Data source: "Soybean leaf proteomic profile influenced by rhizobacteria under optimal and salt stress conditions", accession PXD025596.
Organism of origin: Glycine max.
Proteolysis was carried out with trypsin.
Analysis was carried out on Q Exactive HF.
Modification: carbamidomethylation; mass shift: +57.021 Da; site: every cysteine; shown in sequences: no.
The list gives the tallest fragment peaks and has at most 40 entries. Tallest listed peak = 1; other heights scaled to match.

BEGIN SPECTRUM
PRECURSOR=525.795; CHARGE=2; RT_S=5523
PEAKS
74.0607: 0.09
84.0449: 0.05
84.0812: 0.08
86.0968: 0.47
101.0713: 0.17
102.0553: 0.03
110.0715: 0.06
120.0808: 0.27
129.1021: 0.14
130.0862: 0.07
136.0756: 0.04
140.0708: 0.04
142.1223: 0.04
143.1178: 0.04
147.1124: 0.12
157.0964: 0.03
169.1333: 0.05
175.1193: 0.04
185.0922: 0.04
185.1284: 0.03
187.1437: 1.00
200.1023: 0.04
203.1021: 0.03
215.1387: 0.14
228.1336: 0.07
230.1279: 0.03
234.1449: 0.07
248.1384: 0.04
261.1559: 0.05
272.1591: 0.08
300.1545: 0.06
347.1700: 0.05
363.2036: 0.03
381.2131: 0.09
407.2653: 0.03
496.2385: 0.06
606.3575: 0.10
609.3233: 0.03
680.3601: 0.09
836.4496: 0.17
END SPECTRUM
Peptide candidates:
#1 TIGVALDFSK - firm
Modified residues: none | Molecular formula: C48H79N11O15 | Calculated mass: 1049.5757 Da | Bond coverage: 8 of 9 | Order not shown by the fragments: T1-I2
Marked peaks:
| m/z | ion |
|---|---|
| 147.1124 | y1 |
| 234.1449 | y2 |
| 381.2131 | y3 |
| 496.2385 | y4 |
| 609.3233 | y5 |
| 680.3601 | y6 |
| 836.4496 | y8 |
| 215.1387 | b2 |
| 272.1591 | b3 |
| 129.1021 | y1-H2O |
| 130.0862 | y1-NH3 |
| 363.2036 | y3-H2O |
| 74.0607 | a1 |
| 187.1437 | a2 |
| 157.0964 | GV internal |
| 185.1284 | AL internal |
| 228.1336 | GVA internal |
| 300.1545 | ALD internal |
| 84.0812 | imm K-NH3 |
| 86.0968 | imm L/I |
| 120.0808 | imm F |